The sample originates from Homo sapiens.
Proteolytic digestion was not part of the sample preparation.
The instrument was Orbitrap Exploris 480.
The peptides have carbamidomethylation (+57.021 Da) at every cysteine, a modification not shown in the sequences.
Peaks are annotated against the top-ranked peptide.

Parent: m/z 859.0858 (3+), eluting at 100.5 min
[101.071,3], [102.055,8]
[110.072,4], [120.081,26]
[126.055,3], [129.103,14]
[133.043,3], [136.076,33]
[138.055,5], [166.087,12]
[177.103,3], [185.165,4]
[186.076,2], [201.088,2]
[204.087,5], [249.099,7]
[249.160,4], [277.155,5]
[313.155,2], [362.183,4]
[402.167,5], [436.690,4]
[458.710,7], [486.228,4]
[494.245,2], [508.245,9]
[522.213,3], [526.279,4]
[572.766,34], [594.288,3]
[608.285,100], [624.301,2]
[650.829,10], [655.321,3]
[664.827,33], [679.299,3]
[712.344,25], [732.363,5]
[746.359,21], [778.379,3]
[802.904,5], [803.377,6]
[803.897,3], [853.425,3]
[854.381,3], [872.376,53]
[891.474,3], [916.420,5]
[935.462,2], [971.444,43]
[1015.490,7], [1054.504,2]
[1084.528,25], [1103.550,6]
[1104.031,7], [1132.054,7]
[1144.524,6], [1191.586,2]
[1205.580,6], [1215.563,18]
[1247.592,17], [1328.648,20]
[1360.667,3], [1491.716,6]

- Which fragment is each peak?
  y1 +F = 166.087, y2 +F = 313.155, y4 +RG = 526.279, y5 +E = 655.321, y6 +G = 712.344, y7 +C = 872.376, y7(2+) = 436.690, y8 +V = 971.444, y8(2+) = 486.228, y9 +L = 1084.528, y10 +Y = 1247.592, y10(2+) = 624.301, y11 +L = 1360.667, b2 +[-17.0265]-QH = 249.099, b3 +L = 362.183, b4 +C = 522.213, b7(2+) +GSH = 402.167, b8 +L = 916.420, b8(2+) = 458.710, b9 +V = 1015.490, b9(2+) = 508.245, b10 +E = 1144.524, b10(2+) = 572.766, b11 +A = 1215.563, b11(2+) = 608.285, b12 +L = 1328.648, b12(2+) = 664.827, b13 +Y = 1491.716, b13(2+) = 746.359, b14(2+) +L = 802.904, b20(2+) = 1132.054, b21(2+) +F = 1205.580, EA internal = 201.088, LY-28 internal = 249.160, LY internal = 277.155, Q immonium = 101.071, E immonium = 102.055, H immonium = 110.072, F immonium = 120.081, C(cam) immonium = 133.043, Y immonium = 136.076

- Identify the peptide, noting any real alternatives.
  * [-17.0265]-QHLCGSHLVEALYLVCGERGFF [0.90]